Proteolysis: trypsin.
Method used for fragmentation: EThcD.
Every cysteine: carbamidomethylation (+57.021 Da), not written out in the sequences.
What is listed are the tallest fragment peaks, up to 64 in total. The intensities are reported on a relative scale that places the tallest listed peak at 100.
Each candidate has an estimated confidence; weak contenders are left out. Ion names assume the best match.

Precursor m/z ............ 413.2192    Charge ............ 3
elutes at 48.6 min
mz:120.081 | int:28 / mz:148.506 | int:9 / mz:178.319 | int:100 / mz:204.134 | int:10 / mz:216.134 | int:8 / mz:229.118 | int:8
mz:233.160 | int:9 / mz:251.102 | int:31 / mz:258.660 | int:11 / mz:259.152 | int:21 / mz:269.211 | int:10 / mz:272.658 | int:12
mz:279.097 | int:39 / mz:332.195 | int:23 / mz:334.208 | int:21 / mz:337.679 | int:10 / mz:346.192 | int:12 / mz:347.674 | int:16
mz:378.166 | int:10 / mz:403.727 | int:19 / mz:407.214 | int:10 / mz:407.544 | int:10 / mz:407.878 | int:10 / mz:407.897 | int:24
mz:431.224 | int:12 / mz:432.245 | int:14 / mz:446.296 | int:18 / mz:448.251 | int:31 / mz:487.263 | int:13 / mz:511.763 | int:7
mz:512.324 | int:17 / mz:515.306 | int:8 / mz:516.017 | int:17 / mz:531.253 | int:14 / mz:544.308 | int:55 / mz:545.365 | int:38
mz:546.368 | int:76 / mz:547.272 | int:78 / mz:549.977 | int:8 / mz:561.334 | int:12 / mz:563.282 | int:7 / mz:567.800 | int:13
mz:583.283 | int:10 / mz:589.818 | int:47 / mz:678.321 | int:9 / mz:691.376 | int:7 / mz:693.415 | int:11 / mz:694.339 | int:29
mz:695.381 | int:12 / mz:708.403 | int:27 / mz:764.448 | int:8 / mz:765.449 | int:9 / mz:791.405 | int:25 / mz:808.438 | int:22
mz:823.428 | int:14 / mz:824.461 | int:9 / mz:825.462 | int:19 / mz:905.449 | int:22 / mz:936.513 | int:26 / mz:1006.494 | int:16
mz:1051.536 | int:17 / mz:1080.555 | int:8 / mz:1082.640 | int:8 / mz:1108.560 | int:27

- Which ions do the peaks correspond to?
  120.08 -> Imm-F | 204.13 -> y2 | 216.13 -> b2 | 229.12 -> internal DL | 233.16 -> c2 | 272.66 -> b5++ | 334.21 -> c3 | 337.68 -> b6-NH3++ | 346.19 -> b6++ | 347.67 -> y6++ | 407.21 -> precursor-H2O+++ | 407.54 -> precursor-NH3+++ | 407.88 -> precursor-NH3+++ M+1 | 431.22 -> b4 | 432.25 -> y4 | 448.25 -> c4 | 511.76 -> y9++ | 531.25 -> z5 | 544.31 -> b5 | 547.27 -> y5 | 561.33 -> c5 | 567.80 -> z10++ | 678.32 -> z6 | 691.38 -> b6 | 694.34 -> y6 | 708.40 -> c6 | 791.41 -> z7 | 823.43 -> c7 | 905.45 -> z8 | 936.51 -> c8 | 1006.49 -> z9 | 1051.54 -> c9 | 1108.56 -> c10

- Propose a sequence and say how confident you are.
  SKTNLFDLDGK (0.99)

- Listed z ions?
  z5, z6, z7, z8, z9 and z10.

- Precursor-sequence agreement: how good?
  A theoretical m/z of 413.2189 puts the error at +0.6 ppm.

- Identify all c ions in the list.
  c2, c3, c4, c5, c6, c7, c8, c9 and c10.